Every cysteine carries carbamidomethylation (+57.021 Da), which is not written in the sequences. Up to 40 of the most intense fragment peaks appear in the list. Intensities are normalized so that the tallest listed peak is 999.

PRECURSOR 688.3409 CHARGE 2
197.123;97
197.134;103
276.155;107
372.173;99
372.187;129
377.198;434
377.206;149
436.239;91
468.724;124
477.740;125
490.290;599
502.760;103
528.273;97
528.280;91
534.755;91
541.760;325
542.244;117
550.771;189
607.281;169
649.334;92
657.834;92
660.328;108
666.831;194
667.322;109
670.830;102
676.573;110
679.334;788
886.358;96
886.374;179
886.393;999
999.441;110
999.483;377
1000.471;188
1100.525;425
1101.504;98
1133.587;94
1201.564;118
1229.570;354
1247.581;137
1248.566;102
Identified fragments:
276.155  y2
372.173  b3
377.206  y3
490.290  y4
502.760  y8^2+
528.280  b4
541.760  b9-H2O^2+
542.244  b9-NH3^2+
550.771  b9^2+
679.334  precursor-H2O^2+
886.393  b7
999.483  b8
1100.525  b9
1229.570  b10
Assignment: (ac)-SIERENDLTEK
Conf.: very strong
Modifications: acetylation on the N-terminus
Formula: C56H94N16O24
Precursor mass error: +3.3 ppm
Explained intensity: 58%
Protein: Uncharacterized protein (NEF87_000965, A0ABY6HMD6)
Species: Candidatus Lokiarchaeum
Measured neutral mass: 1374.667 Da
Residues the ladder does not order: S1-E3, E5-D7

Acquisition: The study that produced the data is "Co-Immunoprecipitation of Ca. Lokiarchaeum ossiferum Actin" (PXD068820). Organism of origin: Candidatus Lokiarchaeum ossiferum. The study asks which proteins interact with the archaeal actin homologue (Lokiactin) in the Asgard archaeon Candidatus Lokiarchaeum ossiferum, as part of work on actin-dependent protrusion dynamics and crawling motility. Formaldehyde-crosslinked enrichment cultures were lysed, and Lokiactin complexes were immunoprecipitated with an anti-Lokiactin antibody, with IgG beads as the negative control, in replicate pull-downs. The sample: material: formaldehyde-crosslinked cell lysate; treatment: anti-Lokiactin antibody pull-down; extract: immunoprecipitation, on-bead digest. Proteins were cut into peptides with trypsin. Source instrument: timsTOF HT.